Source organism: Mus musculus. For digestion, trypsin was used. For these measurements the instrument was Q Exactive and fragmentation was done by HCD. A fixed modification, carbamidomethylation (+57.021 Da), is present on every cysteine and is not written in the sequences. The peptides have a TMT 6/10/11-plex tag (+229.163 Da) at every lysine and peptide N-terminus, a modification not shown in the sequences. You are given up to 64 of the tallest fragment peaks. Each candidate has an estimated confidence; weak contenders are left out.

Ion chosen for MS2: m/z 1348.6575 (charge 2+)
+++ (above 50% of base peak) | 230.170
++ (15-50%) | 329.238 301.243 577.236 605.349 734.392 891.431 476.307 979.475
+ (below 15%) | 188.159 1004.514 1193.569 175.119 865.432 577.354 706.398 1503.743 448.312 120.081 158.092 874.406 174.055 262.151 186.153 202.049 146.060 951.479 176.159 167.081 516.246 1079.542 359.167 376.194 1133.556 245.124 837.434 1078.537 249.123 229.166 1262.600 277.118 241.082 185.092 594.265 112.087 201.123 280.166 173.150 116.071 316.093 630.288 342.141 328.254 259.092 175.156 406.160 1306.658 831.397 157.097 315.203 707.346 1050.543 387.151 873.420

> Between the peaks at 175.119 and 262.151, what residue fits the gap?
Taking the difference yields 87.032, in agreement with serine (S), residue mass 87.032.

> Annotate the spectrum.
immonium R-NH3: 112.087
immonium F: 120.081
internal PS-CO: 157.097
y1-NH3: 158.092
internal PS-H2O: 167.081
y1: 175.119
internal PS: 185.092
internal SL: 201.123
cleaved tag: 230.170
internal EE-H2O: 241.082
y2-NH3: 245.124
internal FE-CO: 249.123
internal EE: 259.092
y2: 262.151
internal FE: 277.118
a1: 301.243
b1: 329.238
y3-NH3: 359.167
y3: 376.194
internal QEE: 387.151
internal FEE: 406.160
a2: 448.312
b2: 476.307
internal PSLW[+31.9898]: 516.246
y4-NH3: 577.236
a3: 577.354
y4: 594.265
b3: 605.349
internal PSLW[+31.9898]N: 630.288
a4: 706.398
y5: 707.346
b4: 734.392
a5: 837.434
b5: 865.432
y7-H2O: 873.420
y7-NH3: 874.406
y7: 891.431
a6: 951.479
b6: 979.475
y8: 1004.514
a7: 1050.543
b7: 1078.537
b7 isotope: 1079.542
y9: 1133.556
b8: 1193.569
y10: 1262.600
b9: 1306.658
y12: 1503.743

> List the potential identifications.
VFEEMNVDLQEELPSLW[+31.9898]NSR
Certainty: fairly high, 90%

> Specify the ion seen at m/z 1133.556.
At m/z 1133.556: y9, corresponding to the last 9 residues (ELPSLWNSR), charge 1+.

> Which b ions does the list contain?
b1, b2, b3, b4, b5, b6, b7, b8 and b9.

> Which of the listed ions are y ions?
y1, y2, y3, y4, y5, y7, y8, y9, y10 and y12.

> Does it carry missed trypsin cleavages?
No.